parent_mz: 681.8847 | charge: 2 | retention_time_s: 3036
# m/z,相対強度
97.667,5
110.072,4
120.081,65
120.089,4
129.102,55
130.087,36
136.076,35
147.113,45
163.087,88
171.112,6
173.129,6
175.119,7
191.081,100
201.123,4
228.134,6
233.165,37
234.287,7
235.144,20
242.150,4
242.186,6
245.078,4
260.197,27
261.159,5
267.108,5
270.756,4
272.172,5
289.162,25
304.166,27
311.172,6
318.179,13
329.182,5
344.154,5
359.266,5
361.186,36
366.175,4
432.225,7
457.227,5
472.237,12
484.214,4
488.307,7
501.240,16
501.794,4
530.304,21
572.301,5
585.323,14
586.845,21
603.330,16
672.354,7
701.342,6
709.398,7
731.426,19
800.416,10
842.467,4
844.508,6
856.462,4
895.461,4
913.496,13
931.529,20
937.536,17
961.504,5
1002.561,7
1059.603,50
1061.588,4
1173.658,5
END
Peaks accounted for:
ion	m/z
y1+	147.113
y2+	260.197
y3+	359.266
y4+	488.307
y5+	603.330
y6+	731.426
y7+	844.508
y8+	931.529
y9++	501.794
y10+	1059.603
y10++	530.304
y11++	586.845
b1+	191.081
b2+	304.166
b3+	361.186
b4+	432.225
y1-H2O+	129.102
y1-NH3+	130.087
y2-H2O+	242.186
y5-H2O+	585.323
b5-H2O+	501.240
a1+	163.087
internal LG	171.112
internal SL-CO	173.129
internal SL	201.123
internal LGA	242.150
internal DE	245.078
internal LGAS	329.182
internal DEVL	457.227
internal KDEV	472.237
imm F	120.081
Peptide matches:
* [Carbamyl]-FLGASLKDEVLK [almost certain]
Theoretical neutral mass: 1361.7555 Da
Mass error: -0.5 ppm
Intensity explained: 71%
Observed mass: 1361.755 Da

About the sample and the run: Derived from Homo sapiens. Sample details: material: lung tissue; clinical group: adjacent non-tumor lung; method: label-free LC-MS/MS, Q Exactive, basic reversed-phase fractionation; fraction: bRPLC fraction 02. Dissociation method: HCD.